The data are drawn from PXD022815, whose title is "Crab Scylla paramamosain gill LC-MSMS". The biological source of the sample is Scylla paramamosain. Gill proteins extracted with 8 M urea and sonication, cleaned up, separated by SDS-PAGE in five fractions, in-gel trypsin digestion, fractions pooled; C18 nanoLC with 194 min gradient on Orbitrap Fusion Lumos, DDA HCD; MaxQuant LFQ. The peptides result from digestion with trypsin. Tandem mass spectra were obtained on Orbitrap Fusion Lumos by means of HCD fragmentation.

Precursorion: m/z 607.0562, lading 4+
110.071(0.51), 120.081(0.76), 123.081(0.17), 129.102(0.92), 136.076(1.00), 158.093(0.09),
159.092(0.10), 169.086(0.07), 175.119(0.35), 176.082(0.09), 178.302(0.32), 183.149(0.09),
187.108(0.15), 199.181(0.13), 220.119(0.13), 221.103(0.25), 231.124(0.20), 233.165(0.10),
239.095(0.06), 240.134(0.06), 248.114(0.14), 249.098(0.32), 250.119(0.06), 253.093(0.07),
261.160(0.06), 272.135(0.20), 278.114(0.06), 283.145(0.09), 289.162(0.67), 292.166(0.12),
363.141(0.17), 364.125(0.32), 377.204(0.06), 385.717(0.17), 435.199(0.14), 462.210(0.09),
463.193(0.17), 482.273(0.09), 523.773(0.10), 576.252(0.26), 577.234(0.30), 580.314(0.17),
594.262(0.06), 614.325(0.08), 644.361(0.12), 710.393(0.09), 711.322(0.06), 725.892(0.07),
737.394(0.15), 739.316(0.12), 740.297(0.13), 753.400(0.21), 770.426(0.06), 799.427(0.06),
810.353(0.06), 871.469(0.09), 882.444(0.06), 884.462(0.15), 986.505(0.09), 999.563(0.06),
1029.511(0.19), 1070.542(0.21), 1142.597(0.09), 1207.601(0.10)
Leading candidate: QHDVNYAFYKIFEPLRDNR, 99%
Calculated mass: 2424.1975 Da | Intensity explained: 65% | Bond coverage: 9 of 18 | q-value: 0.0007
Matched peaks:
ion	m/z
imm. H	110.071
imm. F	120.081
imm. Y	136.076
y1-NH3	158.093
y1	175.119
IF-CO internal	233.165
b2-H2O	248.114
b2-NH3	249.098
NY-CO internal	250.119
HD internal	253.093
IF internal	261.160
y2-NH3	272.135
NY internal	278.114
y2	289.162
YK internal	292.166
b3-H2O	363.141
b3-NH3	364.125
y6-NH3^2	377.204
y6^2	385.717
b4-H2O	462.210
b4-NH3	463.193
PLRD internal	482.273
y8^2	523.773
b5-H2O	576.252
b5-NH3	577.234
y9^2	580.314
b5	594.262
y10^2	644.361
y11^2	725.892
b6-H2O	739.316
b6-NH3	740.297
y6-NH3	753.400
y6	770.426
y12^2	799.427
b7-H2O	810.353
y7-NH3	882.444
y8-NH3	1029.511
y9-NH3	1142.597